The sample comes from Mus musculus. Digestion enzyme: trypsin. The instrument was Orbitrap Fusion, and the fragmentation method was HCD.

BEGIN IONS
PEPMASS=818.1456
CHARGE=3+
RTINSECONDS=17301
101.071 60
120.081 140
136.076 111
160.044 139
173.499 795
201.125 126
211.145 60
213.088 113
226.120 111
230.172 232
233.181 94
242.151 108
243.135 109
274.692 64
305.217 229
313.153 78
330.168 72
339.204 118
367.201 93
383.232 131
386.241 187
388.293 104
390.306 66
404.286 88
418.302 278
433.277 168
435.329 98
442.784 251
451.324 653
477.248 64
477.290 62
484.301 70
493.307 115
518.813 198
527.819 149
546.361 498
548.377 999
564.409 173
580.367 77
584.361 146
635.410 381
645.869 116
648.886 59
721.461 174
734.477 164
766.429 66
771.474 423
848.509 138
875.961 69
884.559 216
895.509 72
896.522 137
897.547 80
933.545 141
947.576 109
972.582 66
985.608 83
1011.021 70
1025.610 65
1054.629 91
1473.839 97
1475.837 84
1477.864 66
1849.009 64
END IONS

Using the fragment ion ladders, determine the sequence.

The precursor m/z of 818.1456 at charge 3+ translates to a neutral mass of 2451.415 Da.

y series, reading in from the C-terminus, initial value water plus a proton (19.018):
y1 451.324: +432.306 = K(+304.21)
y2 548.377: +97.053 = P
y3 635.410: +87.033 = S
y4 734.477: +99.067 = V
y5 897.547: +163.070 = Y
y6 1025.610: +128.063 = Q
Step from the final y ion to the whole peptide (MH+): 1426.81 = a stretch of undetermined residues

Reading the b ions from the N-terminus, with a proton (1.007) as the start:
b1 433.277: +432.270 = Q with the terminal +304.21
b2 546.361: +113.084 = L/I
b4 771.474: +225.113 = possibly P + Q
b5 884.559: +113.085 = L/I
b6 985.608: +101.049 = T

Given the precursor mass, the b ion at 985.608 and the y ion at 1025.610 break bonds that are 442.21 apart: a stretch of undetermined residues

That gives (+304.21)-QL{225.113}LT{442.21}QYVSPK(+304.21); these steps do not settle the rest. L is written for L/I.

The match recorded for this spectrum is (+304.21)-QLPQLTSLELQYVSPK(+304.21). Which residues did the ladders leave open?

- PQ: calculated 225.111, observed 225.113
- SLEL: calculated 442.243, observed 442.21
Whole peptide: calculated 2451.423 Da, measured 2451.415.

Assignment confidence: 99%
Explained peaks:
y2 548.377
y1 451.324
b2 546.361
b4 771.474
y3 635.410
cleaved tag 305.217
b5 884.559
b1 433.277
y4 734.477
y13-H2O²⁺ 896.522
internal LPQ 339.204
imm Y 136.076
b7-H2O 1054.629
b6 985.608
y5 897.547
internal SLE 330.168
y6 1025.610
y2²⁺ 274.692
imm Q 101.071